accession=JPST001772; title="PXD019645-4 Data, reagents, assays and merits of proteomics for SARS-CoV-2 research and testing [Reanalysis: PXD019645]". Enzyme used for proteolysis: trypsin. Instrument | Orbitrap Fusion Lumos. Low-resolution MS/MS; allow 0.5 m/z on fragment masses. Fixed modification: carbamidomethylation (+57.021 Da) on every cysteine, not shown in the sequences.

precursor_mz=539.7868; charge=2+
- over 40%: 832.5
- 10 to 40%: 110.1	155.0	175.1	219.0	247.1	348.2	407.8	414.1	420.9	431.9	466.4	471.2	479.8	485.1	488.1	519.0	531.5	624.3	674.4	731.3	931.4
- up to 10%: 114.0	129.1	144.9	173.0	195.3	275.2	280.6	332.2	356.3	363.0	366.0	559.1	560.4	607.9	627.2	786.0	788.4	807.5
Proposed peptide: M[Oxidation]VTGNGSLKR (prob. 99%)
Modified residues: oxidation on M1; Matched intensity: 55%; Precursor neutral mass: 1077.559 Da; Order taken from the database: G6-K9
Ions assigned:
y1: 175.1
y5: 560.4
y5^2: 280.6
y6: 674.4
y7: 731.3
y8: 832.5
y9: 931.4
y9^2: 466.4
b2: 247.1
b3: 348.2
b5: 519.0
y8-18^2: 407.8
b6-17: 559.1
a2: 219.0
prec-17^2: 531.5